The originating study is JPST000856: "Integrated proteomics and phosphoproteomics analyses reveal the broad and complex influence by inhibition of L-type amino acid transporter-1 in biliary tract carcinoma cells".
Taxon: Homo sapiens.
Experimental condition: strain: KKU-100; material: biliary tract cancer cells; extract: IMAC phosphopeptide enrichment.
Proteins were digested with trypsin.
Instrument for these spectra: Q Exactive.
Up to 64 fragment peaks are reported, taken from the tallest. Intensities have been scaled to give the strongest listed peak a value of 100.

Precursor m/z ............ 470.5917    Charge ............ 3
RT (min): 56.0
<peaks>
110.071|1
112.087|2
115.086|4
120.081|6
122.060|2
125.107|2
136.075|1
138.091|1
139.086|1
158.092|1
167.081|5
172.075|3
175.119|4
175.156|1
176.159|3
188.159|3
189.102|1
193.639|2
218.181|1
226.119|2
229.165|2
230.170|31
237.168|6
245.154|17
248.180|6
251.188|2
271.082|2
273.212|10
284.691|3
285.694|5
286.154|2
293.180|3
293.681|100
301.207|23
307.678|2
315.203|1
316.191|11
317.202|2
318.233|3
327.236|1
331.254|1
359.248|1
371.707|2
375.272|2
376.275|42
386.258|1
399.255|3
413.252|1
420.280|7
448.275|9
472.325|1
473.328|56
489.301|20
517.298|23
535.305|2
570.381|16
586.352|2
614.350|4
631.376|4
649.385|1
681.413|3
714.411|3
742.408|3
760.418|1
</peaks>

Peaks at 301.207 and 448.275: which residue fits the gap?
With a residue mass of 147.068, phenylalanine (F) matches the gap of 147.068.

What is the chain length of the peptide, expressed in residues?
Residue count: 8.

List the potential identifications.
[+229.1629]-AFS[+79.9663]PQPPK[+229.1629], secure

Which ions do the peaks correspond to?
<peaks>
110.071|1 unassigned
112.087|2 unassigned
115.086|4 unassigned
120.081|6 F immonium
122.060|2 unassigned
125.107|2 unassigned
136.075|1 unassigned
138.091|1 unassigned
139.086|1 unassigned
158.092|1 unassigned
167.081|5 unassigned
172.075|3 unassigned
175.119|4 unassigned
175.156|1 unassigned
176.159|3 unassigned
188.159|3 unassigned
189.102|1 unassigned
193.639|2 unassigned
218.181|1 unassigned
226.119|2 int(PQ)
229.165|2 unassigned
230.170|31 cleaved tag
237.168|6 y2²⁺
245.154|17 unassigned
248.180|6 unassigned
251.188|2 unassigned
271.082|2 unassigned
273.212|10 a1
284.691|3 unassigned
285.694|5 y3²⁺
286.154|2 unassigned
293.180|3 unassigned
293.681|100 unassigned
301.207|23 b1
307.678|2 unassigned
315.203|1 unassigned
316.191|11 unassigned
317.202|2 unassigned
318.233|3 unassigned
327.236|1 unassigned
331.254|1 unassigned
359.248|1 y1-NH3
371.707|2 unassigned
375.272|2 unassigned
376.275|42 y1
386.258|1 unassigned
399.255|3 unassigned
413.252|1 unassigned
420.280|7 a2
448.275|9 b2
472.325|1 unassigned
473.328|56 y2
489.301|20 unassigned
517.298|23 b3-H3PO4
535.305|2 unassigned
570.381|16 y3
586.352|2 unassigned
614.350|4 b4-H3PO4
631.376|4 unassigned
649.385|1 unassigned
681.413|3 y4-NH3
714.411|3 unassigned
742.408|3 b5-H3PO4
760.418|1 unassigned
</peaks>